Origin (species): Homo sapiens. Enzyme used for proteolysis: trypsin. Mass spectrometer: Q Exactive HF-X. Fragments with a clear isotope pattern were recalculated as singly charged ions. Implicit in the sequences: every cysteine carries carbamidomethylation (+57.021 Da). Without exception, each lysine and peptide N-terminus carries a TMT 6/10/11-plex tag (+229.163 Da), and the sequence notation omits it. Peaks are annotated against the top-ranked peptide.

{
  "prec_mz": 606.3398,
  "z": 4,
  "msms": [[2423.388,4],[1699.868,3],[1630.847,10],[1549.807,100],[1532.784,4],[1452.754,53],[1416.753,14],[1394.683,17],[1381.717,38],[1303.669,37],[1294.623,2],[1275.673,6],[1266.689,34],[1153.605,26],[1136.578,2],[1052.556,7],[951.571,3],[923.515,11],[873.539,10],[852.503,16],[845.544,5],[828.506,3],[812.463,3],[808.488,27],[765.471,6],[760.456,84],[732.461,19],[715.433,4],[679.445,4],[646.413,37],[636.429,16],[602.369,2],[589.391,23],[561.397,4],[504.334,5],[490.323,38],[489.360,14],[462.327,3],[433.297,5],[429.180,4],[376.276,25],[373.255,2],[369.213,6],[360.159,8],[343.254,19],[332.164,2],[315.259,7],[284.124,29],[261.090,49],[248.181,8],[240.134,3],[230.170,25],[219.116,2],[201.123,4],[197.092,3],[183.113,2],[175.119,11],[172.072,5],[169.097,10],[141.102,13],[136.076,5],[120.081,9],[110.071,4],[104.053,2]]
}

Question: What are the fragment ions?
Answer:
* 175.119 = y1
* 679.445 = y3
* 808.488 = y4
* 923.515 = y5
* 1052.556 = y6
* 1153.605 = y7
* 1266.689 = y8
* 1381.717 = y9
* 1452.754 = y10
* 1549.807 = y11
* 343.254 = b1
* 490.323 = b2
* 589.391 = b3
* 646.413 = b4
* 760.456 = b5
* 873.539 = b6
* 1136.578 = y7-NH3
* 1532.784 = y11-NH3
* 315.259 = a1
* 462.327 = a2
* 561.397 = a3
* 732.461 = a5
* 845.544 = a6
* 141.102 = int. PA-CO
* 169.097 = int. PA
* 172.072 = int. GN
* 284.124 = int. PAD
* 120.081 = immonium F
* 230.170 = whole tag

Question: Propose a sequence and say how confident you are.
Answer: LFVGNLPADITEDEFKR - 0.99

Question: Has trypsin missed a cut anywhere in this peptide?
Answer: The count is 1, after K16.

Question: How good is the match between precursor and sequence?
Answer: The error is -0.4 ppm, given a calculated m/z of 606.3400.